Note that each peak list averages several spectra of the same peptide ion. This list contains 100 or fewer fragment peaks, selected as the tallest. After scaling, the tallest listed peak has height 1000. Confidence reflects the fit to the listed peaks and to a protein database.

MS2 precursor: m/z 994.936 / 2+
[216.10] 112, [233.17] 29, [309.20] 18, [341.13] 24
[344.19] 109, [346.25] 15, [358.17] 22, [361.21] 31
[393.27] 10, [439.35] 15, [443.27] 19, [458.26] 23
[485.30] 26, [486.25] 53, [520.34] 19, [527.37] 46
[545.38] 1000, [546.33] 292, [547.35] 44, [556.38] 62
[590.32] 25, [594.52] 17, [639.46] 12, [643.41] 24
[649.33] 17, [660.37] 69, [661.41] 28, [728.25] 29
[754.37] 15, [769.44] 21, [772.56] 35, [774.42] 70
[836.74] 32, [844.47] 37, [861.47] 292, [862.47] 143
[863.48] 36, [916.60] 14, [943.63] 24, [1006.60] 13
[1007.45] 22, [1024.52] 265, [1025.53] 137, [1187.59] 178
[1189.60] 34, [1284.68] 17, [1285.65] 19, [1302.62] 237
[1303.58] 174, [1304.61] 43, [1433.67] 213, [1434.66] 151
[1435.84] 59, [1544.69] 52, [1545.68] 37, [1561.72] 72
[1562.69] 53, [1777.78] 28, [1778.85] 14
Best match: VLSQQMDYYSNDPSADR
Conf.: 0.99
PTMs: none; Calculated mass: 1987.8582 Da; Cleavages seen: 9 of 16; Order not shown by the fragments: V1-Q4, S10-N11, P13-S14, A15-R17
Annotation: {"361.21": "y3", "545.38": "y5", "660.37": "y6", "861.47": "y8", "1024.52": "y9", "1187.59": "y10", "1302.62": "y11", "1433.67": "y12", "1561.72": "y13", "556.38": "b5", "344.19": "y3-NH3", "527.37": "y5-H2O", "844.47": "y8-NH3", "1006.60": "y9-H2O", "1007.45": "y9-NH3", "1284.68": "y11-H2O", "1544.69": "y13-NH3", "772.56": "y13-H2O 2+", "546.33": "y5 isotope", "661.41": "y6 isotope", "862.47": "y8 isotope", "1025.53": "y9 isotope", "1303.58": "y11 isotope", "1434.66": "y12 isotope", "1545.68": "y13-NH3 isotope", "1562.69": "y13 isotope"}

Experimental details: The sample under study is from Zea mays. The fragmentation method was HCD. MS2 resolution: low (0.5 m/z tolerance).